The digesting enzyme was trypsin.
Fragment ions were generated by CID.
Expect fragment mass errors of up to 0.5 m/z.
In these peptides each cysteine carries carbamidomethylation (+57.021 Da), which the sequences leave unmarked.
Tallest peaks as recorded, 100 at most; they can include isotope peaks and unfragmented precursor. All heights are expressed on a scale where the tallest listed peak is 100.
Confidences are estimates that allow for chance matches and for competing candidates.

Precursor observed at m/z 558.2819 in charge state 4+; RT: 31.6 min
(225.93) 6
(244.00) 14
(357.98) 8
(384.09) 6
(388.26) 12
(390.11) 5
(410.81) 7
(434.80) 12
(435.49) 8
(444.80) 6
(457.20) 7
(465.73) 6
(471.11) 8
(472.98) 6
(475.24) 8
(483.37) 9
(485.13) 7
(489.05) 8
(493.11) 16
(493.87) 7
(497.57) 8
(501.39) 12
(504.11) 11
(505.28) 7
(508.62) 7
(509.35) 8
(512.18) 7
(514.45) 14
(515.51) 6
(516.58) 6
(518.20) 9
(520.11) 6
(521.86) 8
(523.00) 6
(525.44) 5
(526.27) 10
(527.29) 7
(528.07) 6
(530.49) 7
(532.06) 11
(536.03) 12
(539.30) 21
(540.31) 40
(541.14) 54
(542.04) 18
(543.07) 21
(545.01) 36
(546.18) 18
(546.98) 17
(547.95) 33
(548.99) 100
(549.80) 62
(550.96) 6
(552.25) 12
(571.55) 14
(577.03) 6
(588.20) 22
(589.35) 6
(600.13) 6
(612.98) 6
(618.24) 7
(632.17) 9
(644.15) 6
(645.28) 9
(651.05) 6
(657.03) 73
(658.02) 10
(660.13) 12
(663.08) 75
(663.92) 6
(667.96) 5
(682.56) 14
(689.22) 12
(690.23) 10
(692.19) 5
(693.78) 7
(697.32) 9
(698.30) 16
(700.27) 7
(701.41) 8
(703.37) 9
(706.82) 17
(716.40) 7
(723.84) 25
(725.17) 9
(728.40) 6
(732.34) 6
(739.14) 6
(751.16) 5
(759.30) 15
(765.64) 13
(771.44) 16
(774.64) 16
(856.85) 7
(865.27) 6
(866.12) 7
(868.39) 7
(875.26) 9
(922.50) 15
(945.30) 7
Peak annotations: 388.26 y4, 501.39 y5, 588.20 y6, 689.22 y7, 545.01 b10^2, 706.82 b13^2, 771.44 b14^2, 244.00 y2 or b2, 663.08 y19^3 or b19^3, 589.35 y6 13C
Call: NEPEVAKPHSPPEETSISGPK
Reliability: 98%
Could also be: n/a
Mods: none; Chemical formula: C96H152N26O35; Calculated monoisotopic mass: 2229.0913 Da; Mass error: +3.2 ppm; Intensity explained: 16%; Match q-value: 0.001; Stretches of unproven order: N1-S10, P11-E13, S18-K21